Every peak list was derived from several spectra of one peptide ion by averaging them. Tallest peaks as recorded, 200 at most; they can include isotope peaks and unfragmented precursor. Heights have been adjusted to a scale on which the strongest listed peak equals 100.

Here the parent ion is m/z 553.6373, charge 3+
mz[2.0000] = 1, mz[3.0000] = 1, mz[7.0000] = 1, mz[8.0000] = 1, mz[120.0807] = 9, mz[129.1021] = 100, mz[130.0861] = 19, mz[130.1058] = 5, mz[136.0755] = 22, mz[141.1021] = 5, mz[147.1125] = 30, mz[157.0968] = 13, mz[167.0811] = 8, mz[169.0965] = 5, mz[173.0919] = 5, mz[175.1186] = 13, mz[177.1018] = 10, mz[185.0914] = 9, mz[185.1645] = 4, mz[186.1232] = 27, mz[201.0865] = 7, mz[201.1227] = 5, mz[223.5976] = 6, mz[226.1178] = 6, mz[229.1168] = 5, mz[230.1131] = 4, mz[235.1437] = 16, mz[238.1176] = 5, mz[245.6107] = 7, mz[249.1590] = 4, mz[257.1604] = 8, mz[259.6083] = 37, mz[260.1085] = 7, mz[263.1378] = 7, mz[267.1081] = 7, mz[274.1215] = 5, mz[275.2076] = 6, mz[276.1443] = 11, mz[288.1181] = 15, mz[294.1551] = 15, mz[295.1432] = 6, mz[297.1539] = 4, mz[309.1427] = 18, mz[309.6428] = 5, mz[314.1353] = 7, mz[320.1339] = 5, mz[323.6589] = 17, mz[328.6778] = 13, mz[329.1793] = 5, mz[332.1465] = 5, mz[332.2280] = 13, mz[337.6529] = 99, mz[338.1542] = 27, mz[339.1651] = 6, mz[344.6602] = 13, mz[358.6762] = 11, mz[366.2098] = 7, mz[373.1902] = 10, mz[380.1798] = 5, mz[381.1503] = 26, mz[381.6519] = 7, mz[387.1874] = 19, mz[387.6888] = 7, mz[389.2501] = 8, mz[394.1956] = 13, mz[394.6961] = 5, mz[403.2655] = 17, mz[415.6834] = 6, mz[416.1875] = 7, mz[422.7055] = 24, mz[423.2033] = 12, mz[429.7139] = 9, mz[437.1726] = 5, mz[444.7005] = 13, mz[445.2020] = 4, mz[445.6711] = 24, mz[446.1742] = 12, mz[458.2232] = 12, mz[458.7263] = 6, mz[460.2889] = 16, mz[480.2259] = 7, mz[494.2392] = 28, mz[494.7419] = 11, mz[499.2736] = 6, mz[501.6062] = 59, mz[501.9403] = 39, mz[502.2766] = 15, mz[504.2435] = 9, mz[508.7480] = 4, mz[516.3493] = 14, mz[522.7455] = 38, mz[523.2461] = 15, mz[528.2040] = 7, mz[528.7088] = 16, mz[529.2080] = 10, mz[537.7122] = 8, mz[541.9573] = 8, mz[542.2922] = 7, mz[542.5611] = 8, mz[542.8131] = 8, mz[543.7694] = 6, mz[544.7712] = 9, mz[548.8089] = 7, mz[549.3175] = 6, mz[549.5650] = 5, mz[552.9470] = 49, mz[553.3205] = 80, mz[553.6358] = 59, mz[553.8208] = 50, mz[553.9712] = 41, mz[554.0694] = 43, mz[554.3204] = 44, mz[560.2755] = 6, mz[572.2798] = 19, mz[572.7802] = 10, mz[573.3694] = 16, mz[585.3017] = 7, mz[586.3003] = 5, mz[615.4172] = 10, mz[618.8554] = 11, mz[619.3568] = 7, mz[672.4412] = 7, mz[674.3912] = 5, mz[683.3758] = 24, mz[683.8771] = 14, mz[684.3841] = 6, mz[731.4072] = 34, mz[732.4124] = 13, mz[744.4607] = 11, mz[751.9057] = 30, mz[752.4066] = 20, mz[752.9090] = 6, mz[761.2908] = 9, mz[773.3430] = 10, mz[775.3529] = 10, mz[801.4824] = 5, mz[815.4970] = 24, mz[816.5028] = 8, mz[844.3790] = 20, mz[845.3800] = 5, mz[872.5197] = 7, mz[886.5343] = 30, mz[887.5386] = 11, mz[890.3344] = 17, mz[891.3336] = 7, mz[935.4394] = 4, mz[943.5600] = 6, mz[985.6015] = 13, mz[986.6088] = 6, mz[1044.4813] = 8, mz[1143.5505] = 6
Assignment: GVHEGH[Carbamidomethyl]VAAEVIAGKK [fairly confident]; else GVHE[Carbamidomethyl]GHVAAEVIAGKK [doubtful]
PTMs: carbamidomethylation on H6; Molecular formula: C72H119N23O22; Calculated mass: 1657.8900 Da; Bonds covered: 13 of 15; Protein's organism: Escherichia coli
Ions assigned for the leading candidate:
147.1125 → y1
275.2076 → y2
332.2280 → y3
403.2655 → y4
516.3493 → y5
615.4172 → y6
744.4607 → y7
815.4970 → y8
886.5343 → y9
985.6015 → y10
618.8554 → y12++
683.3758 → y13++
751.9057 → y14++
501.6062 → y14+++
157.0968 → b2
294.1551 → b3
337.6529 → b6++
387.1874 → b7++
422.7055 → b8++
458.2232 → b9++
1044.4813 → b10
522.7455 → b10++
1143.5505 → b11
572.2798 → b11++
130.0861 → y1-NH3
276.1443 → b3-H2O
129.1021 → a2
553.6358 → precursor+++
173.0919 → AE-CO internal
186.1232 → GK internal
201.0865 → AE internal
201.1227 → EV-CO internal
229.1168 → EV internal
257.1604 → AGK internal
267.1081 → HE internal
381.1503 → EGH[Carbamidomethyl] internal
423.2033 → VHEG internal
480.2259 → EGH[Carbamidomethyl]V internal
130.1058 → a2 isotope
338.1542 → b6++ isotope
387.6888 → b7++ isotope
458.7263 → b9++ isotope
501.9403 → y14+++ isotope
502.2766 → y14+++ 2nd isotope
523.2461 → b10++ isotope
553.9712 → precursor+++ isotope
572.7802 → b11++ isotope
619.3568 → y12++ isotope
683.8771 → y13++ isotope
684.3841 → y13++ 2nd isotope
752.4066 → y14++ isotope
752.9090 → y14++ 2nd isotope
816.5028 → y8 isotope
887.5386 → y9 isotope
986.6088 → y10 isotope

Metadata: Species of origin: Escherichia coli. Fragmentation mode: HCD.